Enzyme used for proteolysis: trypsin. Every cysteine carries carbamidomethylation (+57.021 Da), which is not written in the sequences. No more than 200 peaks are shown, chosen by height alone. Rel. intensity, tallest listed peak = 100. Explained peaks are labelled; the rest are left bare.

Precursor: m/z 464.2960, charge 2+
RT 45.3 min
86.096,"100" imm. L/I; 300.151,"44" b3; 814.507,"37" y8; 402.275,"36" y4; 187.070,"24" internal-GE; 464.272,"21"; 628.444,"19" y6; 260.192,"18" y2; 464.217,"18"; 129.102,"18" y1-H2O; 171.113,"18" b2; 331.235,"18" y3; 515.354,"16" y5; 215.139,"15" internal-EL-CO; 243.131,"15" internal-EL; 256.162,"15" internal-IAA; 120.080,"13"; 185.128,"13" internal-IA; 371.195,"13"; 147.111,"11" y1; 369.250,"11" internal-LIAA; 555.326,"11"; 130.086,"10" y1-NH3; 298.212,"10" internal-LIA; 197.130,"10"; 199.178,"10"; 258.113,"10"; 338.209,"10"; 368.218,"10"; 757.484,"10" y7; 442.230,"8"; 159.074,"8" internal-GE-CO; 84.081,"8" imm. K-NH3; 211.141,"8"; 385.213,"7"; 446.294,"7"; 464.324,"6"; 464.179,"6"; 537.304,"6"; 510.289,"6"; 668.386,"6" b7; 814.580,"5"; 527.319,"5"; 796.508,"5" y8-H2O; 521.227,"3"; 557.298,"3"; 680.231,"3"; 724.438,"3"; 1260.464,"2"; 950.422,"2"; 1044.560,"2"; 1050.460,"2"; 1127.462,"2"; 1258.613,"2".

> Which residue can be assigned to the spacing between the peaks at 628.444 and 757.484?
The gap is 129.040, which matches glutamate (E), residue mass 129.043.

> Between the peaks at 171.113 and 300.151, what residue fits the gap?
Observed difference: 129.038. Matching residue: glutamate (E). Residue mass: 129.043.

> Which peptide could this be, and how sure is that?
{"LGELIAALK": "99%"}